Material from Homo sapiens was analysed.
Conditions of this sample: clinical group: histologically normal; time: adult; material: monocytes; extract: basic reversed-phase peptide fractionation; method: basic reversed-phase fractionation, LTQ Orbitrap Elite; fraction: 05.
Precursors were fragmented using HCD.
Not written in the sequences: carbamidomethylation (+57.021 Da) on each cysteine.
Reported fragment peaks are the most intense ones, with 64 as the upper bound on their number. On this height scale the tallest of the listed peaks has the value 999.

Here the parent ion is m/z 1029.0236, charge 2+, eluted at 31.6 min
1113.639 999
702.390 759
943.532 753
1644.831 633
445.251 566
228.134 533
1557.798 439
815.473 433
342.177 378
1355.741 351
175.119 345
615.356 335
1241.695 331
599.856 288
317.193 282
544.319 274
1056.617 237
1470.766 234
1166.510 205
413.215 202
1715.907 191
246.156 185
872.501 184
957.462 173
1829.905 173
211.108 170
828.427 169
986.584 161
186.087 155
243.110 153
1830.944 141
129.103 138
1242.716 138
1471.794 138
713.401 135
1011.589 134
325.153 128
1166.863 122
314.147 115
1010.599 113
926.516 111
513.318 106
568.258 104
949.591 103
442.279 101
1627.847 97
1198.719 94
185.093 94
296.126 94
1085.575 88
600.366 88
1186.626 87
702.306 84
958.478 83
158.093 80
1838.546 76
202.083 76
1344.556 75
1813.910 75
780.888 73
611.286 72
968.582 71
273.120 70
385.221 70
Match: VQNASSDNQGIQLSAVQAAR
Confidence: confident, 99%
Modifications: none
Elemental formula: C83H141N29O32
Calculated mass: 2056.0297 Da
Precursor mass error: +1.4 ppm
Bond coverage: 18 of 19
Source protein: Importin subunit alpha-3 (KPNA4, O00629)
Residues: 77-96
Organism: Homo sapiens
Observed mass: 2056.033 Da
Residues whose order the peaks leave open: V1-Q2
Interpreted peaks: 158.093: y(1)-17, 175.119: y(1), 186.087: internal-NA, 211.108: b(2)-17, 228.134: b(2), 243.110: internal-QN, 246.156: y(2), 273.120: internal-NAS, 314.147: internal-QNA, 317.193: y(3), 325.153: b(3)-17, 342.177: b(3), 385.221: a(4), 413.215: b(4), 445.251: y(4), 544.319: y(5), 615.356: y(6), 702.306: b(7), 702.390: y(7), 815.473: y(8), 943.532: y(9), 1056.617: y(10), 1113.639: y(11), 1241.695: y(12), 1355.741: y(13), 1470.766: y(14), 1557.798: y(15), 1644.831: y(16), 1829.905: y(18)